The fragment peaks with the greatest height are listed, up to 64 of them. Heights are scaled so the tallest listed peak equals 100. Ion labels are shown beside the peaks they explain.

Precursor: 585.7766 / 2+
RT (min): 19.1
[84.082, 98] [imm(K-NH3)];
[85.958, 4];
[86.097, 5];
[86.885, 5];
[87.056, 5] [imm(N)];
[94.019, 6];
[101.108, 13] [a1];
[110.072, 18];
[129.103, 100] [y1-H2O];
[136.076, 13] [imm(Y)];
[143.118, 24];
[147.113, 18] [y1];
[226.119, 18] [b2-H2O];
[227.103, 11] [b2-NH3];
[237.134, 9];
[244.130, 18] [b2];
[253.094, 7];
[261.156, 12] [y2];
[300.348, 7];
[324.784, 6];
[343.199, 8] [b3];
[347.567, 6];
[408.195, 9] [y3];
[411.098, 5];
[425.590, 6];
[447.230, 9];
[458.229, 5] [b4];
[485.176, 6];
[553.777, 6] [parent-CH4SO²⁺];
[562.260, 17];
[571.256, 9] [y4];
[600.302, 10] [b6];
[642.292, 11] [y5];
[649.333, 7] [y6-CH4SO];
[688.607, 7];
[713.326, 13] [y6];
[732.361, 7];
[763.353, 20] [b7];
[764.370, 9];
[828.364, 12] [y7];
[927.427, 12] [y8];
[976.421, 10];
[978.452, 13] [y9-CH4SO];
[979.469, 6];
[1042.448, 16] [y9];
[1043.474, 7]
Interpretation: KDVDAAYM[+15.9949]NK [99%]
Modifications: oxidation on M8
Formula: C49H79N13O18S
Theoretical neutral mass: 1169.5387 Da
Matched intensity: 71%
Bond coverage: 9 of 9
Measured neutral mass: 1169.539 Da
Residues the ladder does not order: none

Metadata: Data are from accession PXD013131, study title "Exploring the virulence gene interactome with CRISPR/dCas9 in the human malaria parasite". Species sampled: Plasmodium falciparum 3D7. Sample conditions: strain: 3D7. Digestion: trypsin. The fragmentation method was HCD, and the measurements were made on Q Exactive HF-X.